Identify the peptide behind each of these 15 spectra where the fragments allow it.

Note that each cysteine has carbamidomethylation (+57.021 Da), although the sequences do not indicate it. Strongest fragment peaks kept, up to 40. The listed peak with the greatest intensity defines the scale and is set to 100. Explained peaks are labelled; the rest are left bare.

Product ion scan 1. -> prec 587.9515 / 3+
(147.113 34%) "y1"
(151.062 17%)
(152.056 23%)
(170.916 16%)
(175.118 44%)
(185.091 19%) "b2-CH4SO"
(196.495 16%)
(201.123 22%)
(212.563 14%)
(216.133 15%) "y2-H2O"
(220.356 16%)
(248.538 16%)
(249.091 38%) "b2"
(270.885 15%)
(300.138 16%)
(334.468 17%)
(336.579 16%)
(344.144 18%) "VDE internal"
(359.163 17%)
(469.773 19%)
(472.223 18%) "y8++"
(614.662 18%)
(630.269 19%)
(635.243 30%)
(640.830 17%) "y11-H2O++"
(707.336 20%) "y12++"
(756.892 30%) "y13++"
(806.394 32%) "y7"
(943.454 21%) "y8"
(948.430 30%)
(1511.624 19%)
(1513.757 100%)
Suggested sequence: TM[+15.9949]VDEILHNEESLSK via the M+1 peak
Confidence: probable
Modified residues: oxidation on M2
Calculated monoisotopic mass: 1759.8298 Da
Measured neutral mass: 1760.833 Da (M+1 peak)

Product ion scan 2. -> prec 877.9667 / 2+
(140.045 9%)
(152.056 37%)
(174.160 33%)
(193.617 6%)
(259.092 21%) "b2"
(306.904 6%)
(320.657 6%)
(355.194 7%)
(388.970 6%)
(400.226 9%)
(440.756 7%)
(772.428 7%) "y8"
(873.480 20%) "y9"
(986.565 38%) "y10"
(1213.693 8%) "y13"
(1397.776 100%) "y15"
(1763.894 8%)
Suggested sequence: EEVPSGGILTGVGIVS[+27.9949]GR
Confidence: unlikely
Measured neutral mass: 1753.919 Da

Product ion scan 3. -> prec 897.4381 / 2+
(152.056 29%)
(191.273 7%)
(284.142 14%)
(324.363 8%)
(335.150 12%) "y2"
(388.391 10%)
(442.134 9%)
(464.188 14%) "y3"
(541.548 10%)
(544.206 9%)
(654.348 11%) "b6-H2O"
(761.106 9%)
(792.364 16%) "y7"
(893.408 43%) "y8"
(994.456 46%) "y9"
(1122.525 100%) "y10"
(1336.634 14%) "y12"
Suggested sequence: LSQETIQTTGSAIQ[+0.9840]CR
Confidence: probable
Modified residues: deamidation on Q14
Calculated monoisotopic mass: 1792.8625 Da
Measured neutral mass: 1792.862 Da

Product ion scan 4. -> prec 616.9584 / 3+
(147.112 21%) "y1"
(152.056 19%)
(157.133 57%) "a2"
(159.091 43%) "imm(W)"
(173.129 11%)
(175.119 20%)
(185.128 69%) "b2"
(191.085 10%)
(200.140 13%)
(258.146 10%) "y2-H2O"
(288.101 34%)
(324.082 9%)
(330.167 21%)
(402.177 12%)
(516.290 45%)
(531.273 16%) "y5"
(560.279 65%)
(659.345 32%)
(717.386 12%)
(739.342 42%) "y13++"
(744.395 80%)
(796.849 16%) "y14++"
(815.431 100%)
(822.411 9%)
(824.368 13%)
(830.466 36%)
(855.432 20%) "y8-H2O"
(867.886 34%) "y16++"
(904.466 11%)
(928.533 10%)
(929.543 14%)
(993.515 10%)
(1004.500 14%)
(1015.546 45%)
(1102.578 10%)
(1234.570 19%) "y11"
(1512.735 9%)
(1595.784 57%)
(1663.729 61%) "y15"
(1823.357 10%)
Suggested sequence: IAADGWTEMDRAPGTEK via the M+1 peak
Confidence: confident
Modified residues: none
Calculated monoisotopic mass: 1846.8520 Da
Measured neutral mass: 1847.853 Da (M+1 peak)

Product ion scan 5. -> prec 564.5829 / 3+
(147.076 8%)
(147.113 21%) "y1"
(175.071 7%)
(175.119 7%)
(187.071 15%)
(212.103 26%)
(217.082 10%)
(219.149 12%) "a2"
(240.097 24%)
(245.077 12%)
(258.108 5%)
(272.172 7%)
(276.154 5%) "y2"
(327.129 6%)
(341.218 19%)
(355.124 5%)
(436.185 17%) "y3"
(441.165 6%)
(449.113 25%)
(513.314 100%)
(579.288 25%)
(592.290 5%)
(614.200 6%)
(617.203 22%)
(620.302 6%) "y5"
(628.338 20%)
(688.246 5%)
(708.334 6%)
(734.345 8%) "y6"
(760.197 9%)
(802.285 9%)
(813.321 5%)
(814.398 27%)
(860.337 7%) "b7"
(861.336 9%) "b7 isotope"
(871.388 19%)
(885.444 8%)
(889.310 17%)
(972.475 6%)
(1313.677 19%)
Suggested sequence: FVNHSCDPNAICEK via the M+1 peak
Confidence: probable
Modified residues: only the fixed ones
Calculated monoisotopic mass: 1689.7239 Da
Measured neutral mass: 1690.727 Da (M+1 peak)

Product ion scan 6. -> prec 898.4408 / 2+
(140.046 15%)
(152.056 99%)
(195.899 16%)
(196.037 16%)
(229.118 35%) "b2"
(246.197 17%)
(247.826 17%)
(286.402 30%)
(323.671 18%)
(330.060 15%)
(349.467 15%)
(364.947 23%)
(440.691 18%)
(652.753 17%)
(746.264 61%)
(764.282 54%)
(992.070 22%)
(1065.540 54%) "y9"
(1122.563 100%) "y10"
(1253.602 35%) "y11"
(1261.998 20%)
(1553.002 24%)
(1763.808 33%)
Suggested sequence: VELAEMGPSISFEVMR via the M+1 peak
Confidence: probable
Modified residues: none
Calculated monoisotopic mass: 1793.8692 Da
Measured neutral mass: 1794.867 Da (M+1 peak)

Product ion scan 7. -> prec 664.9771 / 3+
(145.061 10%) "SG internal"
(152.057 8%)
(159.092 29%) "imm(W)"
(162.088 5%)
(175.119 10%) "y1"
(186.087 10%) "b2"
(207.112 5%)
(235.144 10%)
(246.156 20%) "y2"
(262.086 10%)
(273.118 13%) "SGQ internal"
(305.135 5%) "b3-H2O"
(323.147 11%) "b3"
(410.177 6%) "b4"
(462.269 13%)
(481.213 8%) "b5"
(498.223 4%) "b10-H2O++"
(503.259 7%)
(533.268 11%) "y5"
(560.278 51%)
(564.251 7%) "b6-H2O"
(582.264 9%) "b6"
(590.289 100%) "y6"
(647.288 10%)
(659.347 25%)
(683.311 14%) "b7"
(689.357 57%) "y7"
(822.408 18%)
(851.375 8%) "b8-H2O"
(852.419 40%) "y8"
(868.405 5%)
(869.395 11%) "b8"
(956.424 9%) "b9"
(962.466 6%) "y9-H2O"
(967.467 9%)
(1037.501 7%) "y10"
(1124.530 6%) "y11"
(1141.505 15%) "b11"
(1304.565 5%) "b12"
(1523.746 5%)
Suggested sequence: NAHSATTWSGQYVGGTEAR
Confidence: likely
Measured neutral mass: 1991.909 Da

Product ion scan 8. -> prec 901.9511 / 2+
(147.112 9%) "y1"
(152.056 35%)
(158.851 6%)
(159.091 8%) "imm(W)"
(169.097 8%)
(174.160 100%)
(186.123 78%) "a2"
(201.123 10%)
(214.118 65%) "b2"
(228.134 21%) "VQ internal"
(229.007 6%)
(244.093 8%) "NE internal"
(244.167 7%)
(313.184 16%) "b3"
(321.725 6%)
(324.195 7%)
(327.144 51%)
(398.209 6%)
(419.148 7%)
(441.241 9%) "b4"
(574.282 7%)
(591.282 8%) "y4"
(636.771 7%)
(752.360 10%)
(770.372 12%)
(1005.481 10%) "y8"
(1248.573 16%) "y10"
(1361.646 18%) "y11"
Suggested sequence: NVVQINEELTAEEWK via the M+1 peak
Confidence: confident
Modified residues: none
Calculated monoisotopic mass: 1800.8894 Da
Measured neutral mass: 1801.888 Da (M+1 peak)

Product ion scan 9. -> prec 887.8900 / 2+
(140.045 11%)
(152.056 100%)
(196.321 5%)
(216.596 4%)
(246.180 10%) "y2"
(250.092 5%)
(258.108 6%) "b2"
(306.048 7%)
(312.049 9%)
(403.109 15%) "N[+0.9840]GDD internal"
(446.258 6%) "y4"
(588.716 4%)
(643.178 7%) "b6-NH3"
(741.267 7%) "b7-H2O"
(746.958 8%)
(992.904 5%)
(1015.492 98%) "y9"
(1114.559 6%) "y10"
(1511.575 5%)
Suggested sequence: QEN[+0.9840]GDDVPDDEIAEVK via the M+1 peak
Confidence: probable
Modified residues: deamidation on N3
Calculated monoisotopic mass: 1772.7588 Da
Measured neutral mass: 1773.765 Da (M+1 peak)

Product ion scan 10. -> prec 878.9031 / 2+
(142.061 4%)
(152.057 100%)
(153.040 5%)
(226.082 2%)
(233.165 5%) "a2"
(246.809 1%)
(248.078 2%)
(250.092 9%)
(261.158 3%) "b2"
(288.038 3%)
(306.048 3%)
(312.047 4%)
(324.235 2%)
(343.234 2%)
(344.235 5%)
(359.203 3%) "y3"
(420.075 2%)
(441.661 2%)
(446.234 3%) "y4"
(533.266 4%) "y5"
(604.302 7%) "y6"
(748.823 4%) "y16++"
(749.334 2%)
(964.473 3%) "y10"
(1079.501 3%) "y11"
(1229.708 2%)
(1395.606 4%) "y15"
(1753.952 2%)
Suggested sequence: LFTN[+0.9840]GGSDSSSVASSPSR
Confidence: probable
Modified residues: deamidation on N4
Calculated monoisotopic mass: 1755.7911 Da
Measured neutral mass: 1755.792 Da

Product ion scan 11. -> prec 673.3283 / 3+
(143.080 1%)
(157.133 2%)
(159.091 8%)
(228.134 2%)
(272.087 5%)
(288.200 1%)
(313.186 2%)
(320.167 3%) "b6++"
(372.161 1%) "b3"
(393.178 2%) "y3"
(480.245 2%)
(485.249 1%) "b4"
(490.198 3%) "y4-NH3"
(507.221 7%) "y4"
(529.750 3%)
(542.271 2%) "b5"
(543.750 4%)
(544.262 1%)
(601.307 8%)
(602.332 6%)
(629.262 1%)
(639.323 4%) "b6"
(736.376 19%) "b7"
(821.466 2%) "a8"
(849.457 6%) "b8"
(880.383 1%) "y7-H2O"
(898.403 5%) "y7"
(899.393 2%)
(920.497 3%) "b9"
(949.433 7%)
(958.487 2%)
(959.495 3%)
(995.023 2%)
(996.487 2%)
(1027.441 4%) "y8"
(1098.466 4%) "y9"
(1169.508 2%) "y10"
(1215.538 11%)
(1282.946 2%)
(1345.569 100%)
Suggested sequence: AYHIGPPLAAES[+27.9949]YLNMDK
Confidence: probable
Modified residues: formylation on S12
Calculated monoisotopic mass: 2016.9615 Da
Measured neutral mass: 2016.963 Da

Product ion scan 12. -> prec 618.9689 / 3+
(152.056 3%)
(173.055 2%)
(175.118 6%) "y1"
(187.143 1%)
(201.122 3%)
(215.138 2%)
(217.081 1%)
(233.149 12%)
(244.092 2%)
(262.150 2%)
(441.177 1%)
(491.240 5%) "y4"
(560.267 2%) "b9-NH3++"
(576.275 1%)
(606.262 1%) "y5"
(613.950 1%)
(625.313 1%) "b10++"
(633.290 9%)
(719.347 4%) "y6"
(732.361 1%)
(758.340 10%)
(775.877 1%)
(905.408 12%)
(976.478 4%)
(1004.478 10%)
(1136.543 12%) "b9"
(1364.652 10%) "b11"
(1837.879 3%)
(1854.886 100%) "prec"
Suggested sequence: RGEREVFFDLN[+0.9840]GQMR
Confidence: probable
Modified residues: deamidation on N11
Calculated monoisotopic mass: 1853.8843 Da
Measured neutral mass: 1853.885 Da

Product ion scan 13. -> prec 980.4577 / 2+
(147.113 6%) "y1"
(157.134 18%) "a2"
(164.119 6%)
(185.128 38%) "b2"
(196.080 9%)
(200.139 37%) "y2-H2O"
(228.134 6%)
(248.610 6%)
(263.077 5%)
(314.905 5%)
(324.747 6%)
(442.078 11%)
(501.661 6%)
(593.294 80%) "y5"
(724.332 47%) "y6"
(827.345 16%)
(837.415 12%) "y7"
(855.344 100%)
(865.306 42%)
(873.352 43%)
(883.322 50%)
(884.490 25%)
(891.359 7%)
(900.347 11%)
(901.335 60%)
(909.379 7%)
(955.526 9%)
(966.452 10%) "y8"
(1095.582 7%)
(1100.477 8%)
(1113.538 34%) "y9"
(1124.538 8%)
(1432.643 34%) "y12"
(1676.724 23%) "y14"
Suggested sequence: ALVDEGDFFEIMPDYAK
Confidence: confident
Modified residues: none
Calculated monoisotopic mass: 1958.8972 Da
Measured neutral mass: 1958.901 Da

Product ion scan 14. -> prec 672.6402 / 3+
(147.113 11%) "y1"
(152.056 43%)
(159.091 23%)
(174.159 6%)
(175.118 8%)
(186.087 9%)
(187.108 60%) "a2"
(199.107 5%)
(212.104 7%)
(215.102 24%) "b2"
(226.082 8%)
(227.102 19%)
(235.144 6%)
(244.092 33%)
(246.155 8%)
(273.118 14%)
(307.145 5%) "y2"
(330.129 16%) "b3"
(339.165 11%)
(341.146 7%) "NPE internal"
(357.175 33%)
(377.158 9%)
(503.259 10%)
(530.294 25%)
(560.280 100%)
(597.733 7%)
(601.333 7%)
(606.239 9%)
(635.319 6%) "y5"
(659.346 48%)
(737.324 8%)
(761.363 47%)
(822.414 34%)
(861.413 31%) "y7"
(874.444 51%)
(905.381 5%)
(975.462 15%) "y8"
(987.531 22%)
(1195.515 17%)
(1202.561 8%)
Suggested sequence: DVDVEAANPENPETNICK via the M+1 peak
Confidence: probable
Modified residues: only the fixed ones
Calculated monoisotopic mass: 2013.8949 Da
Measured neutral mass: 2014.899 Da (M+1 peak)

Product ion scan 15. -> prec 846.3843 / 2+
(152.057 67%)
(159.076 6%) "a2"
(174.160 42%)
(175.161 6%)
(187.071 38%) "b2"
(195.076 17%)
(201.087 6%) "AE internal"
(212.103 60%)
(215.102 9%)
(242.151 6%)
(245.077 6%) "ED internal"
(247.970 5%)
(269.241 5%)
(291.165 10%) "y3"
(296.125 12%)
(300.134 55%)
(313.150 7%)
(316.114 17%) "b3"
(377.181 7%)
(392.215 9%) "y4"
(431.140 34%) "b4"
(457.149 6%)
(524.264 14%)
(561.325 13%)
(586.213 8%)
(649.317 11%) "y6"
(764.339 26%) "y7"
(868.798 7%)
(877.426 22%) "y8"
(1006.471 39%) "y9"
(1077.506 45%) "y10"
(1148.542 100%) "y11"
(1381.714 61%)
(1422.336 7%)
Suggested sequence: DAEDLAAQ[+0.9840]LDQETSGK
Confidence: confident
Modified residues: deamidation on Q8
Calculated monoisotopic mass: 1690.7534 Da
Measured neutral mass: 1690.754 Da

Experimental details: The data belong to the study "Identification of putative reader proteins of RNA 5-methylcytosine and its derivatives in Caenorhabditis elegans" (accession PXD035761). Organism: Caenorhabditis elegans. Cleavage enzyme: trypsin. Spectra were acquired on Q Exactive. Where isotope peaks gave a fragment's charge, it was converted to its singly charged m/z.